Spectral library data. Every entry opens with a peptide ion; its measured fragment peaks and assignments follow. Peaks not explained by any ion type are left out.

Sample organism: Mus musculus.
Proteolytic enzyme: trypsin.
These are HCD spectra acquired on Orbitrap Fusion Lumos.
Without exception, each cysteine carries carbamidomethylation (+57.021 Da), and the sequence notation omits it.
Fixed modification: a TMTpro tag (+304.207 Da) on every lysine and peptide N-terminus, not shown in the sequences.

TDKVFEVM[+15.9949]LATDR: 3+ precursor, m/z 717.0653
175.1190 38 y1
305.2145 8 cleaved tag
374.1672 4 y3-NH3
406.2622 4 b1
462.2313 4 y4
477.2998 6 b3++
521.2892 15 b2
526.8339 12 b4++
575.3143 6 y5
600.3696 8 b5++
658.3519 6 y6-CH4SO
664.8900 22 b6++
695.7335 100 prec-CH4SO+++
711.0590 3 prec-H2O+++
714.4292 10 b7++
757.4206 9 y7-CH4SO
787.9408 6 b8++
886.4592 5 y8-CH4SO
1033.5308 11 y9-CH4SO
1132.6000 4 y10-CH4SO
Confidence in the match: near certain